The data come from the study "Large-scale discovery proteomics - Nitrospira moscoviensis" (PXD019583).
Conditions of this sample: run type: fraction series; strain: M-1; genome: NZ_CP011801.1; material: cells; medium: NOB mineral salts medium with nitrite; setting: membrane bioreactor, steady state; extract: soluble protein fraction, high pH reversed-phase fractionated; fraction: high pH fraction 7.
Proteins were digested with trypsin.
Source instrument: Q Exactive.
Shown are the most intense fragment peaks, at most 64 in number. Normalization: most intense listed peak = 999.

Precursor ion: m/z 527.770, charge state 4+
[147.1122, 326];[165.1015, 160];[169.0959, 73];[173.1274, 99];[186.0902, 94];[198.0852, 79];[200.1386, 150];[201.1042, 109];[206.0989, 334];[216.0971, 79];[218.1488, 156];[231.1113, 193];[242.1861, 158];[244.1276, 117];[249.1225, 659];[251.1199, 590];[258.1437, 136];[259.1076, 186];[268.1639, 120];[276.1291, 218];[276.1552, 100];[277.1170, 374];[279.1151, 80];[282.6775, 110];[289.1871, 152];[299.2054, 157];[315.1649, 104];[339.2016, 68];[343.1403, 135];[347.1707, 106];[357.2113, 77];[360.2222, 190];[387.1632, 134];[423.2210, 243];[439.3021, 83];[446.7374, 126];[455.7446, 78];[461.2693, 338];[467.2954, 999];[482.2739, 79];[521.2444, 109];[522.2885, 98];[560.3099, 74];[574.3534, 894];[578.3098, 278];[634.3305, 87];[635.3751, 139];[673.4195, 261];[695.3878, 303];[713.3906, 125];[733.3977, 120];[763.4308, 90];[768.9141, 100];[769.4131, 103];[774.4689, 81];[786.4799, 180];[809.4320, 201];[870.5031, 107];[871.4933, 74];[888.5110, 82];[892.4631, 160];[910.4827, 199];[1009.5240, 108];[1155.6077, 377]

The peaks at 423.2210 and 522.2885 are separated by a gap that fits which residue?
It works out to 99.0675, which fits valine (V) (residue mass 99.0684).

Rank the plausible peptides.
MFEFQAAKPGTHQIVFEK
Confidence: 0.99

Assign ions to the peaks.
y1 at 147.1122; a2 at 251.1199; y2-H2O at 258.1437; y2 at 276.1552; b2 at 279.1151; internal FQA at 347.1707; y3 at 423.2210; internal PGTHQ at 521.2444; y4 at 522.2885; y10 2+ at 578.3098; internal PGTHQI at 634.3305; y5 at 635.3751; y13 2+ at 713.3906; y6 at 763.4308; y14-NH3 2+ at 768.9141; y14-NH3 2+ M+1 at 769.4131; y10 at 1155.6077
Likely also present: KGLPAPMNTVLTAAAK, 3+, precursor 528.30. Ions: y2 at 218.1488; y3 at 289.1871; b3 at 299.2054; y4 at 360.2222; y5 at 461.2693; b5 at 467.2954; y6 at 574.3534; y7 at 673.4195; b7 at 695.3878; y8 at 774.4689; b8 at 809.4320; y9 at 888.5110; b9 at 910.4827